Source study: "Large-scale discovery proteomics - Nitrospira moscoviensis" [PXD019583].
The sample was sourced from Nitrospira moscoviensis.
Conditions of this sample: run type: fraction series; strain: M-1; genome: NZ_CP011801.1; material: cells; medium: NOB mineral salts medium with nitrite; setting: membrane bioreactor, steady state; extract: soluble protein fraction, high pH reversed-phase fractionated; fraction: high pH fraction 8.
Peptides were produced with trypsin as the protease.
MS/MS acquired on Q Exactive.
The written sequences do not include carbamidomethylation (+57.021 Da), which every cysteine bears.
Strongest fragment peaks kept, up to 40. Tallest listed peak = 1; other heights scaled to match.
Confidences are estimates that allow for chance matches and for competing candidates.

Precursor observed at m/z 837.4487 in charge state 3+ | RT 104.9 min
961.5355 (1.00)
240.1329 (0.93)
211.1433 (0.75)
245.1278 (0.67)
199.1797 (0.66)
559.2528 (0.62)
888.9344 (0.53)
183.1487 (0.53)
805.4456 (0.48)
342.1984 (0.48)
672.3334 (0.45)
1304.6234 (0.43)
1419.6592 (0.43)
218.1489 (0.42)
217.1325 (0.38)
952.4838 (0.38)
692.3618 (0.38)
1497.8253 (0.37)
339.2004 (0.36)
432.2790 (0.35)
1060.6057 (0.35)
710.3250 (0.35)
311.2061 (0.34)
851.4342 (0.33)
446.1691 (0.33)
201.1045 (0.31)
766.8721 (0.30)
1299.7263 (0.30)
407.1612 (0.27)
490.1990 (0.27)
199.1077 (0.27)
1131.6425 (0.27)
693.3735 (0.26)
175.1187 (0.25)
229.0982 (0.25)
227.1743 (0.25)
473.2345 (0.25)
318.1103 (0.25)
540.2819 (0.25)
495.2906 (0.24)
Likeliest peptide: LIDMAGAPIMPTPAAVGVIMETIAK, probability 0.99
Calculated monoisotopic mass: 2509.3358 Da
Precursor error: -4.6 ppm
Share of listed intensity explained: 48%
Bonds covered: 12 of 24
Order taken from the database: M4-A7, P8-M10, P11-T12, P13-A14, G17-V18, M20-E21, T22-I23, A24-K25
Peak annotations: 199.1797 [a2], 218.1489 [y2], 227.1743 [b2], 240.1329 [internal PAA], 318.1103 [internal DMA], 339.2004 [internal GAPI], 342.1984 [b3], 432.2790 [y4], 495.2906 [internal PAAVGV], 540.2819 [internal PIMPT], 672.3334 [b7], 692.3618 [y6], 805.4456 [y7], 961.5355 [y9], 1060.6057 [y10], 1131.6425 [y11], 1299.7263 [y13], 1497.8253 [y15]